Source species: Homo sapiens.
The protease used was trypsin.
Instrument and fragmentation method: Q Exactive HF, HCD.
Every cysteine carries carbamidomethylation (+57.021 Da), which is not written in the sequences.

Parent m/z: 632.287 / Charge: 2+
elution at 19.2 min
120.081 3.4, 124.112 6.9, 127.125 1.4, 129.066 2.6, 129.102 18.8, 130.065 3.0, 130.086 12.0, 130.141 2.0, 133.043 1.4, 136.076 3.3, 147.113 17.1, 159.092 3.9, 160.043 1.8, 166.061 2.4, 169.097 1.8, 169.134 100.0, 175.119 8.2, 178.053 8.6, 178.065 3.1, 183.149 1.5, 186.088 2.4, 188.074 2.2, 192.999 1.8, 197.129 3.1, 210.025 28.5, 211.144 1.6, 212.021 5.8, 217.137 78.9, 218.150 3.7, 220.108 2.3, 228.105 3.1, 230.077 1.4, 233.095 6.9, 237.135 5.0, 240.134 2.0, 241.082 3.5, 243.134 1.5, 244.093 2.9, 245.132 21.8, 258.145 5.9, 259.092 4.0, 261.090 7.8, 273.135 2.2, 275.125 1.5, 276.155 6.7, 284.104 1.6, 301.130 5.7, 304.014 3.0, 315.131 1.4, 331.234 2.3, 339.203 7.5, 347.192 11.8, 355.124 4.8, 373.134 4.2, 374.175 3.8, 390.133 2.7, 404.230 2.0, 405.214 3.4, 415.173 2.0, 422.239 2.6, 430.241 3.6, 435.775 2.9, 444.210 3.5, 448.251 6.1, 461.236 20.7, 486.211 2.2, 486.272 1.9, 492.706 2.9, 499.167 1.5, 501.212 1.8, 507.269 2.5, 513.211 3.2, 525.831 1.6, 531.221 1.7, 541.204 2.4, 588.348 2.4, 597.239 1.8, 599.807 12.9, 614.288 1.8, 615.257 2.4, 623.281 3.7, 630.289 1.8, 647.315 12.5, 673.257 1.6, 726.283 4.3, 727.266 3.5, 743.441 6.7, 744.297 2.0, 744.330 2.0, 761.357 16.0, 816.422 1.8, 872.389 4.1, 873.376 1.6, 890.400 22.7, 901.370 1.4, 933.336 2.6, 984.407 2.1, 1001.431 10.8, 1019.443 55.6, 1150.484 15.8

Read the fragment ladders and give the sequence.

Neutral precursor mass: 1262.559 Da, from m/z 632.287 at charge 2+.

y series from the C-terminal end, starting value H2O + H+ (19.018):
y1 147.113: +128.095 = K
y2 276.155: +129.042 = E
y3 347.192: +71.037 = A
y4 461.236: +114.044 = N
y5 647.315: +186.079 = W
y6 761.357: +114.042 = N
y7 890.400: +129.043 = E
y8 1019.443: +129.043 = E
y9 1150.484: +131.041 = M
What is left from the last y ion to MH+: 113.08 = L/I

b series, reading in from the N-terminus, initial value a proton (1.007):
b2 245.132: +244.125 = a gap that could be F + P, or L/I + M
b3 374.175: +129.043 = E

Match = LMEENWNAEK, mass (calc.) = 1262.560 Da. Note that the steps do not separate L from I.

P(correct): 0.99
Interpreted peaks:
m/z 217.14: a2
m/z 1019.44: y8
m/z 890.40: y7
m/z 245.13: b2
m/z 461.24: y4
m/z 129.10: y1-H2O
m/z 147.11: y1
m/z 761.36: y6
m/z 1150.48: y9
m/z 647.32: y5
m/z 130.09: y1-NH3
m/z 347.19: y3
m/z 1001.43: y8-H2O
m/z 261.09: ME internal
m/z 233.10: ME-CO internal
m/z 276.16: y2
m/z 258.15: y2-H2O
m/z 301.13: NW internal
m/z 355.12: EEN-H2O internal
m/z 373.13: EEN internal
m/z 872.39: y7-H2O
m/z 259.09: EE internal
m/z 159.09: imm. W
m/z 374.18: b3
m/z 623.28: parent-H2O^2
m/z 444.21: y4-NH3
m/z 241.08: EE-H2O internal
m/z 244.09: EN internal
m/z 390.13: MEE internal
m/z 186.09: NA internal
m/z 486.21: NWNA internal
m/z 273.14: NW-CO internal
m/z 744.33: y6-NH3
m/z 415.17: NWN internal
m/z 630.29: y5-NH3
m/z 501.21: WNAE internal
m/z 873.38: y7-NH3
m/z 315.13: NAE internal